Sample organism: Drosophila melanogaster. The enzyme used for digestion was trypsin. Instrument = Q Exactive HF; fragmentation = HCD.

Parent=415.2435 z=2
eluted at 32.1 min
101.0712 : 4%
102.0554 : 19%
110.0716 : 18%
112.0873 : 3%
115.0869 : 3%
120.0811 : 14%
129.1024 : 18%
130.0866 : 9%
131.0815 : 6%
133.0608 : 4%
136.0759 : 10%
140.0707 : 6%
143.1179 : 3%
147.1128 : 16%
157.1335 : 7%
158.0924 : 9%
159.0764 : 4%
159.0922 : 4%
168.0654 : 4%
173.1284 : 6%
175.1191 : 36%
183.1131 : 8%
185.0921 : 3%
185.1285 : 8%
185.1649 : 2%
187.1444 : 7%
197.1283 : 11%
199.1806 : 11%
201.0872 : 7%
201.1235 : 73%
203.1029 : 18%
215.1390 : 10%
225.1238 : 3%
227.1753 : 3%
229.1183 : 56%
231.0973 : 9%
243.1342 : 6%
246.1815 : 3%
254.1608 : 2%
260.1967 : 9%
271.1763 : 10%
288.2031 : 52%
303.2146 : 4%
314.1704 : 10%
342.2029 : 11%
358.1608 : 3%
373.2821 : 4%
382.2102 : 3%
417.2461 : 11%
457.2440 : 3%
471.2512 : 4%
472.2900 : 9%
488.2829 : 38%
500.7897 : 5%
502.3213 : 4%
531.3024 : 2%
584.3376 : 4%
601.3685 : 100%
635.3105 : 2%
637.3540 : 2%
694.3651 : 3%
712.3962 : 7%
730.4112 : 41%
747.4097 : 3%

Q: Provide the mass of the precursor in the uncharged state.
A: Result 828.472 Da; calc: (m/z − 1.00728) × 2.

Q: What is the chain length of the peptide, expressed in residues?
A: The peptide is 7 residues long.

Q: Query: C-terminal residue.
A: Arginine, symbol R.

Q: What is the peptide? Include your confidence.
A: VELAEIR 99%

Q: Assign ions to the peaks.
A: imm(E) 102.0554 | imm(R-NH3) 112.0873 | internal LA-CO 157.1335 | y1-NH3 158.0924 | y1 175.1191 | internal LA 185.1285 | internal AE 201.0872 | a2 201.1235 | internal EL-CO 215.1390 | internal EL-H2O 225.1238 | b2 229.1183 | internal EL 243.1342 | y2-NH3 271.1763 | y2 288.2031 | internal ELA 314.1704 | b3 342.2029 | y3 417.2461 | y4 488.2829 | y5-NH3 584.3376 | y5 601.3685 | b6-H2O 637.3540 | y6-H2O 712.3962 | y6 730.4112

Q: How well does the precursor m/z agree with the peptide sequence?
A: The calculated m/z equals 415.2425; accordingly, the error equals +2.3 ppm.